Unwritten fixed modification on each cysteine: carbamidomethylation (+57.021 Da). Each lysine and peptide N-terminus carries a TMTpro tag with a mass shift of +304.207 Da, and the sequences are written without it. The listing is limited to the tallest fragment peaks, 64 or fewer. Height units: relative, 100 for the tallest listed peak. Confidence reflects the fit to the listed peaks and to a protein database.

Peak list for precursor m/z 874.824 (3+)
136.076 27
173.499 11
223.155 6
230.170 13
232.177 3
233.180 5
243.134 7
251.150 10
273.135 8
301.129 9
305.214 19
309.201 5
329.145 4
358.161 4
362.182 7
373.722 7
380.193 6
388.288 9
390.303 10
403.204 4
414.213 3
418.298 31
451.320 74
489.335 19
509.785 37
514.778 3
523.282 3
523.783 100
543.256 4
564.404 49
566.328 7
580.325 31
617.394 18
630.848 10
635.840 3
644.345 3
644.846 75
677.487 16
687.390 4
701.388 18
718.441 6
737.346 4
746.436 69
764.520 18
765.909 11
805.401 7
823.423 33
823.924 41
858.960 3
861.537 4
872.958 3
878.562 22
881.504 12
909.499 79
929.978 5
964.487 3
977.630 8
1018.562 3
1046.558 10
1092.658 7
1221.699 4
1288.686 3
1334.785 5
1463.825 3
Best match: IAQEYHLELEDVNSLLK [almost certain]
Calculated mass: 2621.4562 Da
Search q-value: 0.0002
Protein match: NADH dehydrogenase [ubiquinone] 1 alpha subcomplex assembly factor 4 (Ndufaf4, Q9NQR8)
Stretches of unproven order: none
Assigned peaks:
136.08  Y immonium
223.16  internal HL-CO
243.13  internal LE
251.15  internal HL
273.14  internal YH-CO
301.13  internal YH
305.21  cleaved tag
329.15  internal AQE
358.16  internal LED
362.18  internal HLE-H2O
380.19  internal HLE
390.30  a1
414.21  internal YHL
418.30  b1
451.32  y1
489.34  b2
514.78  b6-H2O^2
523.78  b6^2
543.26  internal EYHL
564.40  y2
580.33  b7^2
617.39  b3
635.84  b8-H2O^2
644.85  b8^2
677.49  y3
701.39  b9^2
718.44  a4
746.44  b4
764.52  y4
765.91  b10^2
823.42  b11^2
823.92  b11^2 M+1
861.54  y5-NH3
872.96  b12^2
878.56  y5
881.50  a5
909.50  b5
929.98  b13^2
964.49  b14-H2O^2
977.63  y6
1018.56  a6
1046.56  b6
1092.66  y7
1221.70  y8
1288.69  b8
1334.79  y9
1463.83  y10

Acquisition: The sample was obtained from Rattus norvegicus. Experimental condition: material: whole brain. The digest was prepared with trypsin. MS2 spectra: HCD, acquired on Orbitrap Fusion.